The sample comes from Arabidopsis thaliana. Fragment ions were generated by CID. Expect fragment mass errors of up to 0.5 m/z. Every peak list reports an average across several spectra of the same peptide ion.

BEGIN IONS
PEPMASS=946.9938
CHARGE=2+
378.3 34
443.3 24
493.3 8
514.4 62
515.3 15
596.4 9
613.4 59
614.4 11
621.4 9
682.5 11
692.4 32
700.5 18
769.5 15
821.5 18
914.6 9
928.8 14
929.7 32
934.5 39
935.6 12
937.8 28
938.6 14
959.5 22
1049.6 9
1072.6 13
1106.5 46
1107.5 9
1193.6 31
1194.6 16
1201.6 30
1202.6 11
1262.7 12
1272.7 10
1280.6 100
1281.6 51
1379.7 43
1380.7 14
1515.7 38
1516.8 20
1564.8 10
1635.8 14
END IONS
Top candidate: [iTRAQ4plex]-LANAVSSGDLEAQDSK[iTRAQ4plex] [99%]
Mods: an iTRAQ 4-plex tag on the N-terminus and an iTRAQ 4-plex tag on K16
Share of listed intensity explained: 93%
From protein: Protein TIC110, chloroplastic (TIC110, Q8LPR9)
Species: Arabidopsis thaliana
Stretches of unproven order: S15-K16
Fragment ions:
  378.3 y2 +SK[iTRAQ4plex]
  493.3 y3 +D
  621.4 y4 +Q
  692.4 y5 +A
  821.5 y6 +E
  934.5 y7 +L
  1049.6 y8 +D
  1106.5 y9 +G
  1193.6 y10 +S
  1280.6 y11 +S
  1379.7 y12 +V
  1564.8 y14 +NA
  1635.8 y15 +A
  443.3 b3 +[iTRAQ4plex]-LAN
  514.4 b4 +A
  613.4 b5 +V
  700.5 b6 +S
  959.5 b9 +SGD
  1072.6 b10 +L
  1201.6 b11 +E
  1272.7 b12 +A
  1515.7 b14 +QD
  1262.7 y11-H2O
  596.4 b5-NH3
  682.5 b6-H2O
  769.5 b7-H2O
  937.8 precursor-H2O^2
  515.3 b4 M+1
  614.4 b5 M+1
  935.6 y7 M+1
  1107.5 y9 M+1
  1194.6 y10 M+1
  1202.6 b11 M+1
  1281.6 y11 M+1
  1380.7 y12 M+1
  1516.8 b14 M+1